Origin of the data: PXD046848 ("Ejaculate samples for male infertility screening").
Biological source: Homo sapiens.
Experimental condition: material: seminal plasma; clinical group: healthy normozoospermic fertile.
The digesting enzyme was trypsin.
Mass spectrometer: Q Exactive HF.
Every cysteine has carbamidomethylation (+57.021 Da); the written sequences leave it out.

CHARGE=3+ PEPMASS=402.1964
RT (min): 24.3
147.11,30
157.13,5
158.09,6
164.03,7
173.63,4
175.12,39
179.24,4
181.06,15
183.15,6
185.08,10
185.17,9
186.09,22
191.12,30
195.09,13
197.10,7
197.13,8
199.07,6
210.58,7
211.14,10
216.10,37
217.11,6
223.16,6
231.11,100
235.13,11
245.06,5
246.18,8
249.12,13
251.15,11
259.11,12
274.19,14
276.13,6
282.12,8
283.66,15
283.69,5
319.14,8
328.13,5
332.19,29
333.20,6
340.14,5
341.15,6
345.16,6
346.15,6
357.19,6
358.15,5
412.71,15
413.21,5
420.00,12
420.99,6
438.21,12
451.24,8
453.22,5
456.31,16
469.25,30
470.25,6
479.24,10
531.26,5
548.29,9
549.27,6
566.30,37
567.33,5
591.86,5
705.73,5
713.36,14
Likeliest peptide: EFSQFPHGQK, probability 0.99
Mods: none
Elemental formula: C55H77N15O16
Precursor mass error: +0.1 ppm
Intensity explained: 29%
Bond coverage: 5 of 9
Protein: Semenogelin-1 (SEMG1, P04279)
Organism: Homo sapiens
Order not shown by the fragments: E1-Q4, G8-Q9
Fragment ions: y5 566.30, y1 147.11, y4 469.25, y3 332.19, y5 2+ 283.66, y7-NH3 2+ 412.71, y6 713.36, a2 249.12, b2-H2O 259.11, y4 2+ 235.13, y4-H2O 451.24, y5-NH3 549.27, y6 2+ 357.19